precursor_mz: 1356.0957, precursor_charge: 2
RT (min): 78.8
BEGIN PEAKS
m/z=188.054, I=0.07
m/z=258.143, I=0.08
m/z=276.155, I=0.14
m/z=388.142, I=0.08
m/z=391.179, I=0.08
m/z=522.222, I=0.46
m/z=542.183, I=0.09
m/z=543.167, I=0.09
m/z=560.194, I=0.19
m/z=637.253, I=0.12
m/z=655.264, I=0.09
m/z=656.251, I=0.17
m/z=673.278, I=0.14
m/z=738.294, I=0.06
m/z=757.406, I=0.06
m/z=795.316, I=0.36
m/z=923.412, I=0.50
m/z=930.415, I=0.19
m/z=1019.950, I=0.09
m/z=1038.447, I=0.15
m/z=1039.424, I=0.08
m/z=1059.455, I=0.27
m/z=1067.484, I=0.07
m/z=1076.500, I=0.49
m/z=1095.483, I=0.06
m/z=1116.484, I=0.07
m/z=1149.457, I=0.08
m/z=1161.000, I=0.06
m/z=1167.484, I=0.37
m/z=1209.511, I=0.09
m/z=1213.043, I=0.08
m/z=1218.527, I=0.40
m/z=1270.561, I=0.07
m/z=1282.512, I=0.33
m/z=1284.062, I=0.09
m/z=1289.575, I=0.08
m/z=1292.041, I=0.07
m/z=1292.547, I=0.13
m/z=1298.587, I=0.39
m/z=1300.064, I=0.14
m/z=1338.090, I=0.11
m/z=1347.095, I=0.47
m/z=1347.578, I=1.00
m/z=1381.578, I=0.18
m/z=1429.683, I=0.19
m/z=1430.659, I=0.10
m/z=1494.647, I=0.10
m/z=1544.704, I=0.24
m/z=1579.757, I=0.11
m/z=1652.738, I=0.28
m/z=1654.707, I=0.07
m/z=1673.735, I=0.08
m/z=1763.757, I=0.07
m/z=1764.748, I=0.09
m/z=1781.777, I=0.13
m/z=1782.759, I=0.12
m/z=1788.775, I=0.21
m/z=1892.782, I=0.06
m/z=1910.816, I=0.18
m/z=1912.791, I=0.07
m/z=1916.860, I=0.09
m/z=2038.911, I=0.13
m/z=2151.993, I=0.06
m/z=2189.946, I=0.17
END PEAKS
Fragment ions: {"y(2)+": 276.155, "y(3)+": 391.179, "y(4)+": 522.222, "y(5)+": 637.253, "y(6)+": 738.294, "y(7)+": 795.316, "y(8)+": 923.412, "y(9)+": 1038.447, "y(10)+": 1167.484, "y(11)+": 1282.512, "y(12)+": 1381.578, "y(13)+": 1494.647, "y(15)+": 1652.738, "y(16)+": 1781.777, "y(17)+": 1910.816, "y(18)+": 2038.911, "y(18)++": 1019.950, "y(19)+": 2151.993, "y(19)++": 1076.500, "y(22)++": 1213.043, "y(24)++": 1298.587, "b(4)+": 388.142, "b(6)+": 560.194, "b(7)+": 673.278, "b(9)+": 930.415, "b(10)+": 1059.455, "b(11)+": 1116.484, "b(14)+": 1429.683, "b(15)+": 1544.704, "b(16)+": 1673.735, "b(17)+": 1788.775, "b(18)+": 1916.860, "b(21)+": 2189.946, "b(21)++": 1095.483, "b(22)++": 1161.000, "b(23)++": 1218.527, "y(2)-H2O+": 258.143, "y(10)-H2O+": 1149.457, "y(16)-H2O+": 1763.757, "y(16)-NH3+": 1764.748, "y(17)-H2O+": 1892.782, "y(19)-H2O++": 1067.484, "y(24)-H2O++": 1289.575, "b(6)-H2O+": 542.183, "b(6)-NH3+": 543.167, "b(7)-H2O+": 655.264, "b(7)-NH3+": 656.251, "b(23)-H2O++": 1209.511, "precursor-H2O++": 1347.095, "precursor-NH3++": 1347.578}
Sequence: DGNTGDIKEEGTLVDEDKGTDMDEK, probability 0.99
Elemental formula: C108H175N29O50S; Monoisotopic mass: 2710.1763 Da; Share of listed intensity explained: 88%; Cleavages seen: 21 of 24; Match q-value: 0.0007; Neutral mass: 2710.177 Da; Residues whose order the peaks leave open: G2-N3, G5-D6, E24-K25

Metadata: The sample originates from Arabidopsis thaliana. Recorded for this sample: material: seedling nuclei; time: 10 days old; genotype: DEK3-GFP wild type; treatment: GFP immunoprecipitation; extract: anti-GFP pull-down of cross-linked nuclear extract. The digesting enzyme was trypsin. Setup: Q Exactive, HCD.